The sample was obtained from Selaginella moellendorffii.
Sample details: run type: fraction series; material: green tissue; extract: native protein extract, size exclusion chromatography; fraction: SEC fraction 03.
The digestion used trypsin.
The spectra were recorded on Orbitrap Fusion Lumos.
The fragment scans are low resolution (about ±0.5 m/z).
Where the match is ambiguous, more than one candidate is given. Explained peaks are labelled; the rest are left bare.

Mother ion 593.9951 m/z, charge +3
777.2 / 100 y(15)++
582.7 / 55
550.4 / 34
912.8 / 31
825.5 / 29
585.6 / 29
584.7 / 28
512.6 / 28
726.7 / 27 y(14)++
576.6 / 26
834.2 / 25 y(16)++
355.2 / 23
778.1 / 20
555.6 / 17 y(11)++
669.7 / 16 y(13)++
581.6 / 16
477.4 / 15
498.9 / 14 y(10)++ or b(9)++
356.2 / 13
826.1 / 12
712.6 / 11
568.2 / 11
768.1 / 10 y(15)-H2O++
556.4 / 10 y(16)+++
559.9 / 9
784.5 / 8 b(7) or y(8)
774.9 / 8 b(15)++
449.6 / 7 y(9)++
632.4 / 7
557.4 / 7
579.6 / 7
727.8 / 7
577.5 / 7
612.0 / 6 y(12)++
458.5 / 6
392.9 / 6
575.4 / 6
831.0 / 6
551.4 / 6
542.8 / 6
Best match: LNTNDLIVLSGGHTLGR, 99%
Modified residues: none
Calculated monoisotopic mass: 1778.9639 Da
Precursor error: -0.2 ppm
Bonds covered: 8 of 16
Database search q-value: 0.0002
Residues whose order the peaks leave open: I7-V8, L9-L15, G16-R17